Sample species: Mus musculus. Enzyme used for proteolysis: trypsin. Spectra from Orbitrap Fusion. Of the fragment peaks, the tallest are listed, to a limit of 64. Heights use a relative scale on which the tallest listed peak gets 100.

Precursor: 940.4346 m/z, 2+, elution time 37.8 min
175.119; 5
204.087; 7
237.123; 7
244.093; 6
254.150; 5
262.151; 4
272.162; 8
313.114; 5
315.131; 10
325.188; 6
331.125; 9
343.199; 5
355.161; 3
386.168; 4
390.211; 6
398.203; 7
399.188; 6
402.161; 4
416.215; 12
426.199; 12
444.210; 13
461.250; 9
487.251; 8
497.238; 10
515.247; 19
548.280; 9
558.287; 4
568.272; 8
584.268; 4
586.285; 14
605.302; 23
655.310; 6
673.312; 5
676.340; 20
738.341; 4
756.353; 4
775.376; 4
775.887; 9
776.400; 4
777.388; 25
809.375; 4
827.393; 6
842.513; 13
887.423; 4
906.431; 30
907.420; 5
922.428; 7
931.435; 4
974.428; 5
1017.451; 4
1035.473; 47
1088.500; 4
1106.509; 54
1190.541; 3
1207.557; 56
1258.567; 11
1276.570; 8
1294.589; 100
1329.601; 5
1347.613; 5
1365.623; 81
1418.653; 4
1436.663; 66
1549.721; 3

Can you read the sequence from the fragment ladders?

Neutral precursor mass: 1878.855 Da, from m/z 940.4346 at charge 2+.

y ladder from the C-terminus, baseline water + proton = 19.018:
y1 175.119: +156.101 = R
y2 262.151: +87.032 = S
y3 390.211: +128.060 = Q
y4 461.250: +71.039 = A
y5 548.280: +87.030 = S
y6 605.302: +57.022 = G
y7 676.340: +71.038 = A
y8 777.388: +101.048 = T
y9 906.431: +129.043 = E
y10 1035.473: +129.042 = E
y11 1106.509: +71.036 = A
y12 1207.557: +101.048 = T
y13 1294.589: +87.032 = S
y14 1365.623: +71.034 = A
y15 1436.663: +71.040 = A
Subtracting the last y ion from MH+: 443.20 = an open gap

Take a proton (1.007) as the start and read the b series from the N-terminus:
b 244.093: +243.086 = a gap that may be D + Q, or E + N, or G + W (this step gives no order)
b 331.125: +87.032 = S
b 444.210: +113.085 = L/I
b 515.247: +71.037 = A
b 586.285: +71.038 = A
b 673.312: +87.027 = S

Sequence with mass gaps: (243.086 Da)SLAASTAEETAGSAQSR. Leu and Ile weigh the same, so both are written L.

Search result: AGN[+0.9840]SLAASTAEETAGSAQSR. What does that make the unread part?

AGN[+0.9840] weighs 243.086, for the gap of 243.086.
Calculated mass 1878.856 Da; observed 1878.855 Da.

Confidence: strong
Peak labels: {"175.119": "y1 +R", "262.151": "y2 +S", "390.211": "y3 +Q", "461.250": "y4 +A", "548.280": "y5 +S", "605.302": "y6 +G", "676.340": "y7 +A", "777.388": "y8 +T", "906.431": "y9 +E", "1035.473": "y10 +E", "1106.509": "y11 +A", "1207.557": "y12 +T", "1294.589": "y13 +S", "1365.623": "y14 +A", "1436.663": "y15 +A", "775.376": "y16(2+) +L", "244.093": "b3 +AGN[+0.9840]", "331.125": "b4 +S", "444.210": "b5 +L", "515.247": "b6 +A", "586.285": "b7 +A", "673.312": "b8 +S", "1017.451": "y10-18", "1088.500": "y11-18", "1190.541": "y12-17", "1276.570": "y13-18", "1347.613": "y14-18", "1418.653": "y15-18", "313.114": "b4-18", "426.199": "b5-18", "497.238": "b6-18", "568.272": "b7-18", "655.310": "b8-18", "756.353": "b9-18", "827.393": "b10-18", "416.215": "a5", "487.251": "a6", "558.287": "a7", "931.435": "prec-18(2+)", "254.150": "internal SLA-18", "272.162": "internal SLA", "343.199": "internal SLAA", "907.420": "y9 M+1"}